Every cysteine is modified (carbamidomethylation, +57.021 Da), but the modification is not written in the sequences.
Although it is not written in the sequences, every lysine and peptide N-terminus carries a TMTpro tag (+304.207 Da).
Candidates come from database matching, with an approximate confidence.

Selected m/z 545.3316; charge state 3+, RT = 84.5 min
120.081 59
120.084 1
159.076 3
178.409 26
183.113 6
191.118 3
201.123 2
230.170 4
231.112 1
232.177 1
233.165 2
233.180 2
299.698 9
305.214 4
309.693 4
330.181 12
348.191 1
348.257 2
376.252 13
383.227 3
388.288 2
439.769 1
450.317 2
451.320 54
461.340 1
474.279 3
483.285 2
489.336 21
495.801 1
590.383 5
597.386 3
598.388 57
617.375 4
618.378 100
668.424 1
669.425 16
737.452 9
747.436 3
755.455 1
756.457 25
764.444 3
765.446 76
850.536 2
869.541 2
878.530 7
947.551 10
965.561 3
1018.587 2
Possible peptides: {"AIEFLSAFK": "firm"}
PTMs: only the fixed ones | Chemical formula: C66[13C]14H126N12[15N]4O19 | Calculated mass: 1632.9736 Da | Precursor error: -0.4 ppm | Intensity explained: 87% | Bond coverage: 8 of 8 | Protein match: tRNA (guanine(37)-N(1))-methyltransferase (TRMT5, Q32P41) | Stretches of unproven order: none
Fragment assignments: immonium F = 120.081, int SA = 159.076, int LS-18 = 183.113, int LS = 201.123, y2^2 = 299.698, cleaved tag = 305.214, int FLS-18 = 330.181, int FLS = 348.191, a1 = 348.257, b1 = 376.252, y1 = 451.320, a2 = 461.340, b2 = 489.336, a3 = 590.383, y2 = 598.388, b3 = 618.378, y3 = 669.425, a4 = 737.452, b4-18 = 747.436, y4 = 756.457, b4 = 765.446, a5 = 850.536, y5 = 869.541, b5 = 878.530, b6-18 = 947.551, b6 = 965.561, b7-18 = 1018.587

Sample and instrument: The material is from Homo sapiens. Sample conditions: strain: HCT116; material: cell lysate; extract: soluble fraction after 48-58 °C heat gradient; multiplexed treatments: water control, O-acetyl-ADP-ribose, ADP-ribose, nicotinamide, NAD, AMP (1 mM each). Cleaved with trypsin. Instrument: Orbitrap Fusion Lumos; fragmentation: HCD.